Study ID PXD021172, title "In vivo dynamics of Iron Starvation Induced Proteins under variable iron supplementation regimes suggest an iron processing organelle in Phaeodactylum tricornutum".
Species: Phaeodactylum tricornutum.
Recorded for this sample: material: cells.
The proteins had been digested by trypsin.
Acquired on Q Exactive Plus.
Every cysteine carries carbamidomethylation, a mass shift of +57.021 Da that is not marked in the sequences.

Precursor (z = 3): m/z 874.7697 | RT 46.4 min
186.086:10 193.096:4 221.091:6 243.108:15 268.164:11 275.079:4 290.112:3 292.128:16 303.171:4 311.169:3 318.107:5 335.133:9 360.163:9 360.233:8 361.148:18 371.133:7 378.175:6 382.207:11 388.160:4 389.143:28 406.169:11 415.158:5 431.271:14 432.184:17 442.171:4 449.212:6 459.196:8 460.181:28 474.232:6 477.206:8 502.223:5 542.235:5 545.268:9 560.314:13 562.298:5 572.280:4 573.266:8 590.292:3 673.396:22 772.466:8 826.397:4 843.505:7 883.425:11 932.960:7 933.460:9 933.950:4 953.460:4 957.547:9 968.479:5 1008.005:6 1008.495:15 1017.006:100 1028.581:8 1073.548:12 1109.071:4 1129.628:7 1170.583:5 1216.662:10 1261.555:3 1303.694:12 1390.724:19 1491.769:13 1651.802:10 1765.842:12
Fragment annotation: 360.233 = y3; 431.271 = y4; 560.314 = y5; 673.396 = y6; 772.466 = y7; 843.505 = y8; 957.547 = y9; 1028.581 = y10; 1129.628 = y11; 1216.662 = y12; 1303.694 = y13; 1390.724 = y14; 1491.769 = y15; 1651.802 = y16; 826.397 = y16^2; 1765.842 = y17; 883.425 = y17^2; 932.960 = y18^2; 968.479 = y19^2; 1017.006 = y20^2; 1073.548 = y21^2; 1109.071 = y22^2; 186.086 = b2; 243.108 = b3; 406.169 = b4; 477.206 = b5; 590.292 = b6; 1008.005 = y20-H2O^2; 1008.495 = y20-NH3^2; 388.160 = b4-H2O; 389.143 = b4-NH3; 459.196 = b5-H2O; 460.181 = b5-NH3; 572.280 = b6-H2O; 573.266 = b6-NH3; 378.175 = a4; 449.212 = a5; 562.298 = a6; 193.096 = int(GY-CO); 221.091 = int(GY); 268.164 = int(PAV); 275.079 = int(NC); 292.128 = int(GYA); 335.133 = int(NGY); 382.207 = int(PAVN); 542.235 = int(PAVNC); 933.460 = y18^2+i
Sequence: ANGYAIPAVNCTSSSTANAVLEAGRK
Probability: 99%
Molecular formula: C109H180N34O39S
Theoretical neutral mass: 2621.2868 Da
Intensity explained: 84%
Taxon: Phaeodactylum tricornutum
Neutral mass: 2621.287 Da